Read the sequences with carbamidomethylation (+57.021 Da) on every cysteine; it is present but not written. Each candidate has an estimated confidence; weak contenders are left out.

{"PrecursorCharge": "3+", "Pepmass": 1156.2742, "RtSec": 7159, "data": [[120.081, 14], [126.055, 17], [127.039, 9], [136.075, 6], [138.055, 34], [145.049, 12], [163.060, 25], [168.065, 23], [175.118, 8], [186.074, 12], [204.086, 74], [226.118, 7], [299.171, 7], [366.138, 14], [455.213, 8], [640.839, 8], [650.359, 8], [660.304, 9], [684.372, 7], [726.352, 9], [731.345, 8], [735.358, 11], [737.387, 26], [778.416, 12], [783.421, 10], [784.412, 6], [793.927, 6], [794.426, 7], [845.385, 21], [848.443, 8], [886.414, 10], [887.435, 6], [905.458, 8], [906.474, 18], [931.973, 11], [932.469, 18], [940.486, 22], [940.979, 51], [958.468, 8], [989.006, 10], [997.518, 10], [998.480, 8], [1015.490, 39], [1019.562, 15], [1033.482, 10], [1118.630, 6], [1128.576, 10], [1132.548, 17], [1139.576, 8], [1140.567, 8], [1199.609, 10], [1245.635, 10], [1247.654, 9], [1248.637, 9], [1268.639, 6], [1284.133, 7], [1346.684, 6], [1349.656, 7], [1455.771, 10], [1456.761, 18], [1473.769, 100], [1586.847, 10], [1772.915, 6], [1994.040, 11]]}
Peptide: TNDRPSIGN(+0.98)LAGANSLLNALPEEVIQQTFNLR (35%); TN(+0.98)DRPSIGNLAGANSLLNALPEEVIQQTFNLR (30%); TNDRPSIGNLAGAN(+0.98)SLLNALPEEVIQQTFNLR (10%)
The fragments leave the site open.
Identified fragments under the best match:
* 120.081 = immonium F
* 175.118 = y1
* 299.171 = int(LNA)
* 455.213 = int(PEEV)
* 650.359 = y5
* 726.352 = b15-H2O 2+
* 735.358 = b15 2+
* 737.387 = y12 2+
* 778.416 = y6
* 793.927 = y13 2+
* 794.426 = y13 2+ iso1
* 848.443 = b17 2+
* 905.458 = b18 2+
* 906.474 = y7
* 931.973 = b19-H2O 2+
* 932.469 = b19-NH3 2+
* 940.979 = b19 2+
* 989.006 = b20-NH3 2+
* 997.518 = b20 2+
* 1019.562 = y8
* 1118.630 = y9
* 1140.567 = b11
* 1247.654 = y10
* 1268.639 = b13
* 1455.771 = y12-H2O
* 1456.761 = y12-NH3
* 1473.769 = y12
* 1586.847 = y13
* 1994.040 = b20

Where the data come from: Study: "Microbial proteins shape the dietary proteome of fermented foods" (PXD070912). Conditions of this sample: material: tempeh; extract: SDS lysate, S-Trap tryptic peptides. Proteins were subjected to digestion with trypsin. Recorded with HCD fragmentation (instrument: Orbitrap Exploris 480).